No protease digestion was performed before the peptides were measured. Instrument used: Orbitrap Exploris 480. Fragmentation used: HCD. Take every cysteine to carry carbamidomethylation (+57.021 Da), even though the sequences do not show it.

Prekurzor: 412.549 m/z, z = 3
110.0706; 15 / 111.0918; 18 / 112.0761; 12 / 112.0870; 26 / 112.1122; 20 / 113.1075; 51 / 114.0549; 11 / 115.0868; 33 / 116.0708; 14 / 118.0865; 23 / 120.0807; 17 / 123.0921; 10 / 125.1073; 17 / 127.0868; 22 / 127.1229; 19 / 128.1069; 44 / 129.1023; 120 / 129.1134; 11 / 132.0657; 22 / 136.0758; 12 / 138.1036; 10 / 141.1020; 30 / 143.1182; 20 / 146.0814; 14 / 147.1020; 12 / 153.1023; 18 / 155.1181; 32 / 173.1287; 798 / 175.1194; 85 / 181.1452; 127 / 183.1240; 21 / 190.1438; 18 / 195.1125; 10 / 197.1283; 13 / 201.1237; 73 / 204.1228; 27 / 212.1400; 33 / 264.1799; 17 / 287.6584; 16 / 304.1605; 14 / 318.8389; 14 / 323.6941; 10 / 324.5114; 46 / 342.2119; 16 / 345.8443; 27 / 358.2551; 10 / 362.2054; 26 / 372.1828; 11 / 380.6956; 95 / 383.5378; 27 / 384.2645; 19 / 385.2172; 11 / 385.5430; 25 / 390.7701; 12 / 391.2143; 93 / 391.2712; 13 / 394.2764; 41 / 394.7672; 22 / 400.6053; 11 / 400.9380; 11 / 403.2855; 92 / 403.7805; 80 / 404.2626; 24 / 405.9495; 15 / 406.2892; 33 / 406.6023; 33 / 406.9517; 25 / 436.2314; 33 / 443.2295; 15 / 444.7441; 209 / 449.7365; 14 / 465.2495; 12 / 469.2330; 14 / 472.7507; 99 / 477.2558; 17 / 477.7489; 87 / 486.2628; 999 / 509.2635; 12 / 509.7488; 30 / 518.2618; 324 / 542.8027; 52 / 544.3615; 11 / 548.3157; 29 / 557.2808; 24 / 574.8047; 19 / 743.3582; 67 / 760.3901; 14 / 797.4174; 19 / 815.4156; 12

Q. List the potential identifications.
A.
#1 SIM[+15.9949]KWNRER: high

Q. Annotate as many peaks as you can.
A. 486.26 = y7-CH4SO++, 173.13 = a2, 518.26 = y7++, 444.74 = y6++, 380.70 = y5++, 391.21 = parent-CH4SO+++, 175.12 = y1, 201.12 = b2, 743.36 = y5-NH3, 542.80 = y8-CH4SO++, 436.23 = y6-NH3++, 509.75 = y7-NH3++, 345.84 = y7+++, 383.54 = y8+++, 112.09 = imm(R-NH3), 557.28 = y4-NH3, 574.80 = y8++, 287.66 = y4++, 304.16 = y2, 760.39 = y5, 129.11 = imm(R), 372.18 = y5-NH3++